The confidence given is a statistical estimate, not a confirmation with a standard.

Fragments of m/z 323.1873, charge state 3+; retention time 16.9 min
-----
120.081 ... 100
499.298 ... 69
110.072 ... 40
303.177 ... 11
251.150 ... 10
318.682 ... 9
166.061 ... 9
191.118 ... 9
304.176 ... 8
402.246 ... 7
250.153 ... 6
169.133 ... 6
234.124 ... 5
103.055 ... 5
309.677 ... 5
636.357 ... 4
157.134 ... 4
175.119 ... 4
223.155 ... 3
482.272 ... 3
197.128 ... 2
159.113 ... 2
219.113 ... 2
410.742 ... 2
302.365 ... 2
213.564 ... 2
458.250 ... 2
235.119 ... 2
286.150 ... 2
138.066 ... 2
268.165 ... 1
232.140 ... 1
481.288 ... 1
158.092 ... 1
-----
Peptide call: FAIHPVAGR (99%)
Calculated monoisotopic mass: 966.5399 Da
Share of listed intensity explained: 86%
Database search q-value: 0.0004
Observed mass: 966.540 Da
Fragment annotation: 175.119 (y1); 232.140 (y2); 303.177 (y3); 402.246 (y4); 499.298 (y5); 250.153 (y5(2+)); 636.357 (y6); 318.682 (y6(2+)); 410.742 (y8(2+)); 219.113 (b2); 158.092 (y1-NH3); 286.150 (y3-NH3); 482.272 (y5-NH3); 191.118 (a2); 169.133 (int. PV-CO); 197.128 (int. PV); 223.155 (int. IH-CO); 235.119 (int. HP); 251.150 (int. IH); 268.165 (int. PVA); 110.072 (imm(H)); 120.081 (imm(F))

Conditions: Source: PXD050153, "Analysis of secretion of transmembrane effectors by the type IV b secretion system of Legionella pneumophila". Sample from Legionella pneumophila. The protease here was trypsin. Spectra from Q Exactive, fragmentation method HCD.